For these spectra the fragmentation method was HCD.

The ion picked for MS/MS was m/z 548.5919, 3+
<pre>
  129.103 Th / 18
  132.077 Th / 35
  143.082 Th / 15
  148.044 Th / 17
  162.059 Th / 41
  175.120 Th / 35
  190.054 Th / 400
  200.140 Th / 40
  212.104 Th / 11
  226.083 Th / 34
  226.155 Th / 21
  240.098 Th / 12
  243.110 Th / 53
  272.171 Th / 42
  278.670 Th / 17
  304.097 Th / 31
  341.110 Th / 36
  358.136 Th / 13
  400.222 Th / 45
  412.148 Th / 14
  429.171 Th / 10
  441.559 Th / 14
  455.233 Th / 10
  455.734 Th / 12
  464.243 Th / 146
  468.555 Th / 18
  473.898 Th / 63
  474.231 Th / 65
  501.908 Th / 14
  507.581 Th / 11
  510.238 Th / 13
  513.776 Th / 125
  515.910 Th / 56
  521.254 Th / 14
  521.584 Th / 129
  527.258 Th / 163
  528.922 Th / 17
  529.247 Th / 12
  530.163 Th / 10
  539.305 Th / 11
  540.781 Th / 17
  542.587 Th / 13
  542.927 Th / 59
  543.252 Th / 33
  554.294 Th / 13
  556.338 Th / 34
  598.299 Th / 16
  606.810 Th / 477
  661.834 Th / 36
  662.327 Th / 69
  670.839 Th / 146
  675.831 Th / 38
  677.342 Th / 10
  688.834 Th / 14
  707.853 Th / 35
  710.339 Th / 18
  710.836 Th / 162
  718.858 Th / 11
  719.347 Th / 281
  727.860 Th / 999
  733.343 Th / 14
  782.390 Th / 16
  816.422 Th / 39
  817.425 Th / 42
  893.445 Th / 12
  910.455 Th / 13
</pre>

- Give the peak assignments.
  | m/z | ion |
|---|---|
| 175.12 | y(1) +R |
| 272.17 | y(2) +P |
| 556.34 | y(4) +RQ |
| 278.67 | y(4)++ |
| 464.24 | y(7)++ +QNE |
| 513.78 | y(8)++ +V |
| 606.81 | y(10)++ +DA |
| 670.84 | y(11)++ +Q |
| 727.86 | y(12)++ +N |
| 190.05 | b(1) +(+42.01)-M(+15.99) |
| 304.10 | b(2) +N |
| 539.31 | y(4)-NH3 |
| 782.39 | y(6)-NH3 |
| 910.46 | y(7)-NH3 |
| 455.23 | y(7)-H2O++ |
| 455.73 | y(7)-NH3++ |
| 540.78 | y(9)-NH3++ |
| 598.30 | y(10)-NH3++ |
| 661.83 | y(11)-H2O++ |
| 662.33 | y(11)-NH3++ |
| 718.86 | y(12)-H2O++ |
| 719.35 | y(12)-NH3++ |
| 240.10 | b(2)-CH4SO |
| 162.06 | a(1) |
| 527.26 | p-CH4SO+++ |
| 542.59 | p-H2O+++ |
| 243.11 | internal NQ |
| 358.14 | internal NQD |
| 429.17 | internal NQDA |

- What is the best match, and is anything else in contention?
  (+42.01)-M(+15.99)NQDAVQNERQPR - very strong, 99%

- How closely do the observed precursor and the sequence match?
  Using the theoretical m/z of 548.5900, one obtains an error of +3.5 ppm.

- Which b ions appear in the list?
  b1 and b2.

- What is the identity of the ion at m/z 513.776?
  The m/z 513.776 peak is y(8)++, meaning the last 8 residues (VQNERQPR), charge 2+.